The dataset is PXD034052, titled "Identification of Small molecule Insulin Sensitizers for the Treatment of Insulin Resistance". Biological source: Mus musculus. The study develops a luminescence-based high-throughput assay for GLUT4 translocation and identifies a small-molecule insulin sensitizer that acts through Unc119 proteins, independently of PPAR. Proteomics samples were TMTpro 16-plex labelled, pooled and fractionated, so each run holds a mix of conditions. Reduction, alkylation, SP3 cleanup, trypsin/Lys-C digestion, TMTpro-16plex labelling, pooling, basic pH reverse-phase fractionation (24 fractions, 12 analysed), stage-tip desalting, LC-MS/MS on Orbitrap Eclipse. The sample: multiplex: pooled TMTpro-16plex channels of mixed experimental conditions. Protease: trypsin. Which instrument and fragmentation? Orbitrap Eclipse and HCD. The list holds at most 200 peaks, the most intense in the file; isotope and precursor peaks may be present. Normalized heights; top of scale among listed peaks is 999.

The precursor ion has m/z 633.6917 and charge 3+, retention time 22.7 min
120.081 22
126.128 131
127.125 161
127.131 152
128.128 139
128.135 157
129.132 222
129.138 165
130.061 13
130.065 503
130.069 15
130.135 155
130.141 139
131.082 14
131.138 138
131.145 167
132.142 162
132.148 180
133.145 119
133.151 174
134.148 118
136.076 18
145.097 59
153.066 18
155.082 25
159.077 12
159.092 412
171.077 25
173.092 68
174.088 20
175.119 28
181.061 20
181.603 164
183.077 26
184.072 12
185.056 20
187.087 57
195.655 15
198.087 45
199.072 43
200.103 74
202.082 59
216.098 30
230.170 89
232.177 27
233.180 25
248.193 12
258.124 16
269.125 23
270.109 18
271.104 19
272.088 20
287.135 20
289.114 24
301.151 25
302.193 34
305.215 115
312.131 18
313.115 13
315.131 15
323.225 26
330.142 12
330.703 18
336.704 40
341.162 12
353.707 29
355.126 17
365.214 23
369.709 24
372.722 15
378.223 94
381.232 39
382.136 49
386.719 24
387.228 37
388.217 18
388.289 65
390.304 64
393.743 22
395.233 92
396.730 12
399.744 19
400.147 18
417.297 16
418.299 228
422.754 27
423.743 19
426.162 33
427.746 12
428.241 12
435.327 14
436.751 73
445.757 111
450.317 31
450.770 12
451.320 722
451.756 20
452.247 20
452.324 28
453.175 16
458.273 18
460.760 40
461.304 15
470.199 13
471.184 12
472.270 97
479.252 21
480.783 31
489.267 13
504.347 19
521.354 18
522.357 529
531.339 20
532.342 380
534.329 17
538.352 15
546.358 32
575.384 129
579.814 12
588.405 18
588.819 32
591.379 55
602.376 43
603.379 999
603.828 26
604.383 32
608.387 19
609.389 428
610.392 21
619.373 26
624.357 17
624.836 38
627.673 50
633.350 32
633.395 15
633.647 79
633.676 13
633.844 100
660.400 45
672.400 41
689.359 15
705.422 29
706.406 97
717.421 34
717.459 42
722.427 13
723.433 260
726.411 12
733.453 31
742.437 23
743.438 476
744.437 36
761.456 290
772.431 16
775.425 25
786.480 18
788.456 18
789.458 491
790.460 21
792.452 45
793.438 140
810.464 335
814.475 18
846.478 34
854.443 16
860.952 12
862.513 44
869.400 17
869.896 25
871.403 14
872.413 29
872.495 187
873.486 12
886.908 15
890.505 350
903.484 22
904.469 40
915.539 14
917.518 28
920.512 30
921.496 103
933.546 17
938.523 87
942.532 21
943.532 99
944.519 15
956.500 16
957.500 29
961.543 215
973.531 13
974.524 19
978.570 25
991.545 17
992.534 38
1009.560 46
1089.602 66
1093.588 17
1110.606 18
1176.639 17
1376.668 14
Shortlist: {"[TMTpro]-INAWTAQSNSAK[TMTpro]": "99%"}
Molecular formula: C71[13C]14H137N19[15N]4O25
Calculated mass: 1898.0507 Da
Precursor error: +1.3 ppm
Share of listed intensity explained: 68%
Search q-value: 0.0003
Source protein: Lactadherin (Mfge8, P21956)
Measured neutral mass: 1898.053 Da
Order not shown by the fragments: none
Fragment assignments:
mz,ion
451.320,y1
522.357,y2
609.389,y3
723.433,y4
810.464,y5
938.523,y6
1009.560,y7
1110.606,y8
418.299,b1
532.342,b2
603.379,b3
789.458,b4
890.505,b5
961.543,b6
1089.602,b7
1176.639,b8
591.379,y3-H2O
705.422,y4-H2O
706.406,y4-NH3
353.707,y4-NH3++
792.452,y5-H2O
793.438,y5-NH3
396.730,y5-H2O++
920.512,y6-H2O
921.496,y6-NH3
460.760,y6-H2O++
991.545,y7-H2O
992.534,y7-NH3
1093.588,y8-NH3
772.431,b4-NH3
872.495,b5-H2O
873.486,b5-NH3
943.532,b6-H2O
944.519,b6-NH3
390.304,a1
504.347,a2
575.384,a3
862.513,a5
933.546,a6
131.082,internal SA-CO
145.097,internal TA-CO
155.082,internal TA-H2O
159.077,internal SA
173.092,internal TA
174.088,internal SN-CO
184.072,internal SN-H2O
198.087,internal QS-H2O
200.103,internal AQ
202.082,internal SN
216.098,internal QS
258.124,internal AW
269.125,internal AQS-H2O
271.104,internal SNS-H2O
287.135,internal AQS
289.114,internal SNS
301.151,internal TAQ
312.131,internal QSN-H2O
330.142,internal QSN
159.092,imm. W
305.215,intact tag
126.128,tag reporter
127.125,tag reporter
127.131,tag reporter
128.128,tag reporter
128.135,tag reporter
129.132,tag reporter
129.138,tag reporter
130.135,tag reporter
130.141,tag reporter
131.138,tag reporter
131.145,tag reporter
132.142,tag reporter
132.148,tag reporter
133.145,tag reporter
133.151,tag reporter
134.148,tag reporter
452.324,y1 M+1
604.383,b3 M+1
610.392,y3 M+1
790.460,b4 M+1